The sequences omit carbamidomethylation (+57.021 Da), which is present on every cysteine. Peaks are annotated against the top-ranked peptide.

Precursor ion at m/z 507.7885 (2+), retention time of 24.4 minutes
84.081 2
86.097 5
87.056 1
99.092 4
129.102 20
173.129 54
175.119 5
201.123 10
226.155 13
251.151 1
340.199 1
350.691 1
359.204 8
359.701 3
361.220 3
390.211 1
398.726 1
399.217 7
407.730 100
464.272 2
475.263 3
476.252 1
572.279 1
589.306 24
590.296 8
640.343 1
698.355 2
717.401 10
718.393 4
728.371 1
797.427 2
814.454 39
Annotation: 175.119 y1 +R, 361.220 y3 +SV, 475.263 y4 +N, 589.306 y5 +N, 717.401 y6 +K, 359.204 y6^2+, 814.454 y7 +P, 407.730 y7^2+, 464.272 y8^2+ +L, 201.123 b2 +SL, 572.279 y5-NH3, 350.691 y6-NH3^2+, 797.427 y7-NH3, 398.726 y7-H2O^2+, 399.217 y7-NH3^2+, 173.129 a2, 226.155 PK internal, 340.199 PKN internal, 640.343 PKNNSV internal, 84.081 K-NH3 immonium, 86.097 L/I immonium, 87.056 N immonium
Hits:
#1 SLPKNNSVR (0.99)
Elemental formula: C42H75N15O14
Error: +0.6 ppm
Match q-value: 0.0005
Observed mass: 1013.562 Da
Order not shown by the fragments: S7-V8

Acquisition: Digestion: trypsin. Acquisition instrument: Q Exactive.